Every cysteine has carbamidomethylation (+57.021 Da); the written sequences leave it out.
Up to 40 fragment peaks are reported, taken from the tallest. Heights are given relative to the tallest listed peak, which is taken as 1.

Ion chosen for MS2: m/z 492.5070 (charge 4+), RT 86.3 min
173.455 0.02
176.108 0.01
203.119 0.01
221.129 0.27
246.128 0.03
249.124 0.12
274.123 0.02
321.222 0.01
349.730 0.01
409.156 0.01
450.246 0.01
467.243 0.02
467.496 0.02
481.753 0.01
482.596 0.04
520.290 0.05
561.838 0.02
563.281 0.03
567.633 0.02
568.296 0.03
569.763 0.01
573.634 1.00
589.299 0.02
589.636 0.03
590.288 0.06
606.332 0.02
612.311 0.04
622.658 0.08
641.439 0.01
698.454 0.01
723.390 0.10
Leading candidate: TFCIPHGGGGPGMGPIGVKK (probable)
PTMs: only the fixed ones
Elemental formula: C87H139N25O23S2
Monoisotopic mass: 1965.9917 Da
Mass error: +3.6 ppm
Share of listed intensity explained: 86%
Bonds covered: 9 of 19
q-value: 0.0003
Protein's organism: Mus musculus
Precursor neutral mass: 1965.999 Da
Order not fixed by the main ion series: G7-G12, P15-K20
Fragment ions: 573.634 y18+++, 221.129 a2, 249.124 b2, 723.390 y16++, 622.658 y19+++, 520.290 y17+++, 482.596 y16+++, 246.128 internal-CI-CO, 467.243 y19++++, 274.123 internal-CI, 606.332 y14++, 467.496 y19++++ isotope, 698.454 y7, 450.246 y15+++, 569.763 b12++, 409.156 b3, 349.730 y7++, 321.222 y6++, 641.439 y6

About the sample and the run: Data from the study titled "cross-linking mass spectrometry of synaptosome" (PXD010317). The sample was obtained from Mus musculus. Recorded for this sample: run type: fraction series; strain: C57BL/6; material: cerebellum; extract: synaptosome fraction; treatment: DSSO cross-linking; fraction: SCX fraction 19. Protein cleavage by trypsin. The spectra come from LTQ Orbitrap Elite, and fragmentation was by CID.